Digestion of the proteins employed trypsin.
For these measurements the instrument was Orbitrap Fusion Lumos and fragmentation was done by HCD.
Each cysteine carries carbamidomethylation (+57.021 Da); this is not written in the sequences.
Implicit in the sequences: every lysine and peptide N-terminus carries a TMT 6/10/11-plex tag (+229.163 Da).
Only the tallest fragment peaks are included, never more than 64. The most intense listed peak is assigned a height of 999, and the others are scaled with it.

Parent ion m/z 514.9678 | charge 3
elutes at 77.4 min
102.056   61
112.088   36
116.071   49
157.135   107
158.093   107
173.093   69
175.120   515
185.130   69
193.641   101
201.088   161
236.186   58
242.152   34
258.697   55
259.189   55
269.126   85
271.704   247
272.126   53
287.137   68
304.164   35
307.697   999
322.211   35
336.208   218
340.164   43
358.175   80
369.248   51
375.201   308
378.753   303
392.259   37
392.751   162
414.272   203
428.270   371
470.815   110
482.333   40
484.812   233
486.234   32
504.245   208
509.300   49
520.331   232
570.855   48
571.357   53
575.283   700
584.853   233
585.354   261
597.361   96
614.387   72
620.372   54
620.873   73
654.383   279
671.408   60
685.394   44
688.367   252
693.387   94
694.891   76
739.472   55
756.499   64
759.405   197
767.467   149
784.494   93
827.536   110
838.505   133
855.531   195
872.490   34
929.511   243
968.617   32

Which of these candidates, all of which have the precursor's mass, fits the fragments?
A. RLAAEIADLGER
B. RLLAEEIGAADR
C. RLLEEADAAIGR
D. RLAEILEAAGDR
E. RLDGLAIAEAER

Answer: E
Counting the matched b and y ions gives 4 for A, 2 for B, 2 for C, 2 for D and 23 for E.

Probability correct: 99%
Explained peaks:
| m/z | ion |
|---|---|
| 102.056 | immonium E |
| 112.088 | immonium R-NH3 |
| 157.135 | int LA-CO |
| 158.093 | y1-NH3+ |
| 173.093 | int AE-CO |
| 175.120 | y1+ |
| 185.130 | int LA |
| 193.641 | b1++ |
| 201.088 | int AE |
| 242.152 | int GLA |
| 272.126 | int AEA |
| 287.137 | y2-NH3+ |
| 304.164 | y2+ |
| 307.697 | b3++ |
| 336.208 | b4++ |
| 358.175 | y3-NH3+ |
| 375.201 | y3+ |
| 392.751 | b5++ |
| 428.270 | b6++ |
| 482.333 | b2-NH3+ |
| 484.812 | b7++ |
| 486.234 | y4-H2O+ |
| 504.245 | y4+ |
| 520.331 | b8++ |
| 575.283 | y5+ |
| 584.853 | b9++ |
| 585.354 | b9++ M+1 |
| 597.361 | b3-NH3+ |
| 614.387 | b3+ |
| 620.372 | b10++ |
| 620.873 | b10++ M+1 |
| 654.383 | b4-NH3+ |
| 671.408 | b4+ |
| 688.367 | y6+ |
| 756.499 | a5+ |
| 759.405 | y7+ |
| 767.467 | b5-NH3+ |
| 784.494 | b5+ |
| 827.536 | a6+ |
| 838.505 | b6-NH3+ |
| 855.531 | b6+ |
| 872.490 | y8+ |
| 929.511 | y9+ |
| 968.617 | b7+ |